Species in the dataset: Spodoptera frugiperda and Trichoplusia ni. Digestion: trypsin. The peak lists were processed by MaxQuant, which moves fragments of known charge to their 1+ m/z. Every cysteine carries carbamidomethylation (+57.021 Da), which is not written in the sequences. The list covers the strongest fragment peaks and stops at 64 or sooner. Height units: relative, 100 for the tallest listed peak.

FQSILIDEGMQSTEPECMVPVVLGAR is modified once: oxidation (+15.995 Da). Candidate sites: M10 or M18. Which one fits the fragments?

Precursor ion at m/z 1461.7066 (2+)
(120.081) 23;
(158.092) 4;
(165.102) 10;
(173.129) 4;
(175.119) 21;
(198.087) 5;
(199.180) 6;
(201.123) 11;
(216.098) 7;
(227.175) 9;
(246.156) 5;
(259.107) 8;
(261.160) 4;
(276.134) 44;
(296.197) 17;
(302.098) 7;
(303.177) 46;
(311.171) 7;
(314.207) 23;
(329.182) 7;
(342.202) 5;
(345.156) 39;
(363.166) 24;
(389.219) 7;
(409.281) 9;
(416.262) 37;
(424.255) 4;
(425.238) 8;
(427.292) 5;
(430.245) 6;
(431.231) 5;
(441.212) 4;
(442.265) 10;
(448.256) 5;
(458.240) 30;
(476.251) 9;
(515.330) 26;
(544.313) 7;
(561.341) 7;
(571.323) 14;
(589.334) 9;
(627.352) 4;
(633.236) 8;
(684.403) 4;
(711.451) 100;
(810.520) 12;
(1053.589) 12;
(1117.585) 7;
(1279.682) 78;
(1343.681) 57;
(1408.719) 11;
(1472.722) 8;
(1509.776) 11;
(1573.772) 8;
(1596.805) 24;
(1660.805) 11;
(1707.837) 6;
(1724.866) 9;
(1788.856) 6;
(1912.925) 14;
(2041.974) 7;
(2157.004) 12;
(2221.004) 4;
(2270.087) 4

What is seen for y(12)+ at 1343.681, y(14)+ at 1573.772 and y(15)+ at 1660.805 fits M18 and does not fit M10. The modification is assigned to M18: FQSILIDEGMQSTEPECM[+15.9949]VPVVLGAR.

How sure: almost certain, 99%
What each peak is:
m/z 711.45: y(7)+
m/z 1279.68: y(12)-CH4SO+
m/z 1343.68: y(12)+
m/z 303.18: y(3)+
m/z 276.13: b(2)+
m/z 345.16: b(3)-H2O+
m/z 416.26: y(4)+
m/z 458.24: b(4)-H2O+
m/z 515.33: y(5)+
m/z 1596.81: y(15)-CH4SO+
m/z 363.17: b(3)+
m/z 120.08: immonium F
m/z 314.21: SIL internal
m/z 175.12: y(1)+
m/z 296.20: VPV internal
m/z 1912.93: y(18)-CH4SO+
m/z 571.32: b(5)-H2O+
m/z 810.52: y(8)+
m/z 2157.00: y(20)-CH4SO+
m/z 1053.59: y(10)-CH4SO+
m/z 1660.81: y(15)+
m/z 1408.72: y(13)-CH4SO+
m/z 201.12: SI internal
m/z 1509.78: y(14)-CH4SO+
m/z 442.27: QSIL internal
m/z 1724.87: y(16)-CH4SO+
m/z 409.28: PVVL internal
m/z 476.25: b(4)+
m/z 227.18: IL internal
m/z 589.33: b(5)+
m/z 1573.77: y(14)+
m/z 1472.72: y(13)+
m/z 259.11: b(2)-NH3+
m/z 633.24: PECM[+15.9949]V internal
m/z 1117.59: y(10)+
m/z 311.17: QSI-H2O internal
m/z 329.18: QSI internal
m/z 2041.97: y(19)-CH4SO+
m/z 216.10: QS internal
m/z 561.34: a(5)+
m/z 302.10: DEG internal
m/z 199.18: IL-CO internal
m/z 1788.86: y(16)+
m/z 198.09: QS-H2O internal
m/z 448.26: a(4)+
m/z 427.29: SILI internal
m/z 342.20: LID internal
m/z 246.16: y(2)+
m/z 2221.00: y(20)+
m/z 173.13: SI-CO internal
m/z 158.09: y(1)-NH3+
m/z 2270.09: y(21)-CH4SO+
m/z 684.40: b(6)-H2O+